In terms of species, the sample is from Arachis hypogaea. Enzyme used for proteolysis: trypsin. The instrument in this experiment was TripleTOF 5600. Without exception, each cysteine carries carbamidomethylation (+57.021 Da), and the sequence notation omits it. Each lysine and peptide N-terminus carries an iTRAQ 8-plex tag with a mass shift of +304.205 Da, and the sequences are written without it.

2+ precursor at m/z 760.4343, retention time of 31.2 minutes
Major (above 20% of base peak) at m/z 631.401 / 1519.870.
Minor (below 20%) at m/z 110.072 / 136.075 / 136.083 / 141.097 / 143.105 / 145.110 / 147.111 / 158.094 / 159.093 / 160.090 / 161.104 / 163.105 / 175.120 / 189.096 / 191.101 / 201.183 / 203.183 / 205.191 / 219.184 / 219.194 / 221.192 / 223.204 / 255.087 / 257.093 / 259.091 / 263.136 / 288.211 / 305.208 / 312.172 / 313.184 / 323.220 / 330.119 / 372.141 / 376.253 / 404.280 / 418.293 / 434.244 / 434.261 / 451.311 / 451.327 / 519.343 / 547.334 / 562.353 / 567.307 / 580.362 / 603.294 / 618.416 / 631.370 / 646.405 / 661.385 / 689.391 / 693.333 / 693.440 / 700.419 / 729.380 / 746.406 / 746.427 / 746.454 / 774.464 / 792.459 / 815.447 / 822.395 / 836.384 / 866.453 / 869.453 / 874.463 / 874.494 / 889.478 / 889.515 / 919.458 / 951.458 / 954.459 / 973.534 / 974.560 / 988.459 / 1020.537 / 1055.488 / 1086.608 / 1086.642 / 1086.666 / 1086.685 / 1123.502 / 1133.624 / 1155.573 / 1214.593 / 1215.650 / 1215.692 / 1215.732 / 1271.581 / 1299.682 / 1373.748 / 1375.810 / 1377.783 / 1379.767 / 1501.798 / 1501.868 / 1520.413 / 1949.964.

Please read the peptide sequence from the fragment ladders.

The 2+ precursor ion, m/z 760.4343, has neutral mass 1518.854 Da.

Take water plus a proton (19.018) as the start and read the y series from the C-terminus:
y1 175.120: +156.102 = R
y 631.401: +456.281 = an unresolved gap
y 746.427: +115.026 = tentatively D
y 874.494: +128.067 = Q
y 1086.642: +212.148 = a mass that would fit L/I + V
Last y ion to whole peptide (MH+): 433.22 = E with the terminal +304.21

Beginning at a proton (1.007), read the b ions from the N-terminus:
b1 434.261: +433.254 = E with the terminal +304.21
b2 547.334: +113.073 = L/I
b3 646.405: +99.071 = V
b4 774.464: +128.059 = Q
b5 889.478: +115.014 = tentatively D
b6 1020.537: +131.059 = M
b7 1133.624: +113.087 = L/I
Final b -> MH+ less water: 368.23 = an unresolved gap

b 1133.624 plus y 175.120 differs from the neutral mass plus two protons by 212.12 = an unresolved gap

So far the sequence reads ELVQ[gap 115.014]ML[gap 212.12]R, with masses in place of the unread parts. Leu and Ile weigh the same, so both are written L.

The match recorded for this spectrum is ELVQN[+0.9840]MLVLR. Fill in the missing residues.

The gap of 115.014 is N[+0.9840], calculated 115.027.
The gap of 212.12 is VL, calculated 212.152.
Peptide mass: 1518.875 Da (calculated).

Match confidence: 99%
Annotation: {"631.401": "y5", "175.120": "y1", "889.478": "b5", "1215.650": "b8-NH3", "434.261": "b1", "547.334": "b2", "1020.537": "b6", "646.405": "b3", "746.427": "y6", "1086.642": "y9", "774.464": "b4", "874.494": "y7", "519.343": "a2", "973.534": "y8", "1133.624": "b7", "158.094": "y1-NH3", "618.416": "a3"}